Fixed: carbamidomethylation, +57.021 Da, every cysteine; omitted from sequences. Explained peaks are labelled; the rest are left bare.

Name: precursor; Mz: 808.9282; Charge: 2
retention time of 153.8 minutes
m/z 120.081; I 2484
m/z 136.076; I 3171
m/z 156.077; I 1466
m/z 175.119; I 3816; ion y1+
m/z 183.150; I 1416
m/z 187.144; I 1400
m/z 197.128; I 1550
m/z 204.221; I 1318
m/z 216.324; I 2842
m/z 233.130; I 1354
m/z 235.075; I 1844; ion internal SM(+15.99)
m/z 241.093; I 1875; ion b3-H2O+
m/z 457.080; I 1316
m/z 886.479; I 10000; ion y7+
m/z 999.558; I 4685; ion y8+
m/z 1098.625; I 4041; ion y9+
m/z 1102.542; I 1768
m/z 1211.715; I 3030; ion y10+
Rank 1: GNSM(+15.99)LVLPLEQMLR - probable
PTMs: oxidation on M4; Mass error: -0.5 ppm; Share of listed intensity explained: 59%; Cleavages seen: 5 of 13; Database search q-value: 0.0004; Protein: Protein HflK (hflK, B4F268); Taxon: Proteus mirabilis; Neutral mass: 1615.842 Da; Order not shown by the fragments: G1-M4, P8-L13

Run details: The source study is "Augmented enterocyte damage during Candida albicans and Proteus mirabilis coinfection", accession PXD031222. Organisms in this study: Candida albicans and Proteus mirabilis HI4320. Recorded for this sample: strain: HI4320; medium: KBM cell culture medium; treatment: none (unconditioned medium); time: 5 h. Cleavage enzyme: trypsin. For these measurements the instrument was Q Exactive HF.